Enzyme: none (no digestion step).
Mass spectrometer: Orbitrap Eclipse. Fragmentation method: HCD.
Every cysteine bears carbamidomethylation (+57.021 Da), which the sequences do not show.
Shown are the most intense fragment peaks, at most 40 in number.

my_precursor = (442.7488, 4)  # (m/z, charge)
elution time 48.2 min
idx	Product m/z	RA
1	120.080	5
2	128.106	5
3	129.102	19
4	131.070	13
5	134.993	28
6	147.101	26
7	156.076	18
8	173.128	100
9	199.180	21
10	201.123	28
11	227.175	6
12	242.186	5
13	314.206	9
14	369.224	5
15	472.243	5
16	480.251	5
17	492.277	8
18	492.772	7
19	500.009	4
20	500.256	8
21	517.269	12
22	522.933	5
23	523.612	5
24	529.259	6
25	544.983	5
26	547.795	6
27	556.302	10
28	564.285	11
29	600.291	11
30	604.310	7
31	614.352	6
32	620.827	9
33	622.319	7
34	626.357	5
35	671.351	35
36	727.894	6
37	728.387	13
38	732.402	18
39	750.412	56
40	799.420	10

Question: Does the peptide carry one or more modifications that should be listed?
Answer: None to report.

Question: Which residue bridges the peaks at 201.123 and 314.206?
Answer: The two peaks differ by 113.083; this matches leucine or isoleucine (L/I), residue mass 113.084.

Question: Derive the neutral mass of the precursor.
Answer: Taking the proton mass 1.00728 off the m/z and then multiplying by 4 gives 1766.966 Da.

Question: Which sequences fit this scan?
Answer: SILLTEQALAKAGKGMH (0.99)

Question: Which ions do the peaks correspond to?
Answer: 173.128 [a2], 671.351 [y13^2], 201.123 [b2], 199.180 [internal IL-CO], 156.076 [y1], 728.387 [y7], 600.291 [y6], 556.302 [y11^2], 799.420 [y8], 314.206 [b3], 620.827 [y12^2], 492.277 [y10^2], 529.259 [y5], 227.175 [internal IL], 547.795 [y11-NH3^2], 727.894 [y14^2], 472.243 [internal LTEQ]